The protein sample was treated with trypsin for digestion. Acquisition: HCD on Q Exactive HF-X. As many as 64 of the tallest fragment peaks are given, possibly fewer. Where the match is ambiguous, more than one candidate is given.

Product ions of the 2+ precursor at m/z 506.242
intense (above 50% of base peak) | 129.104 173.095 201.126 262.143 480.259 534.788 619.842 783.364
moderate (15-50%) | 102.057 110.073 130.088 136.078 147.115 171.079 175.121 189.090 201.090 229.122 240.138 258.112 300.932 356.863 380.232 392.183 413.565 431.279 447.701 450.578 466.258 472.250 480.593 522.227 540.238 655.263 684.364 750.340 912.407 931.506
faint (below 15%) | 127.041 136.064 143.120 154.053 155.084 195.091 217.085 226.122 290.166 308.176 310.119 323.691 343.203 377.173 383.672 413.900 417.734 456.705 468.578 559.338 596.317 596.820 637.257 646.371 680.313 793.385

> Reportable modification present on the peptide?
None.

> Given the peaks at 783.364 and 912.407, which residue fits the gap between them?
Observed 129.043, residue mass 129.043, matched to glutamate (E).

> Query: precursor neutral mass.
1010.469 Da, from (m/z − 1.00728) × 2.

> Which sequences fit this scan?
{"VEKDYDDK": "high"}

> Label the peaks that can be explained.
y1: 147.115
y2: 262.143
y3: 377.173
y4: 540.238
y5: 655.263
y6: 783.364
y6(2+): 392.183
y7: 912.407
y7(2+): 456.705
b2: 229.122
b4: 472.250
b6: 750.340
y1-H2O: 129.104
y1-NH3: 130.088
y4-H2O: 522.227
y5-H2O: 637.257
y6-NH3(2+): 383.672
y7-H2O(2+): 447.701
a2: 201.126
imm E: 102.057
imm Y: 136.078

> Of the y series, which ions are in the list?
y1, y2, y3, y4, y5, y6 and y7.

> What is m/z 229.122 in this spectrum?
Peak m/z 229.122 -> b2: the first 2 residues (VE), charge 1+.

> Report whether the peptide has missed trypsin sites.
Cleavage did not occur after K3; the total is 1.

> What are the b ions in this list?
b2, b4 and b6.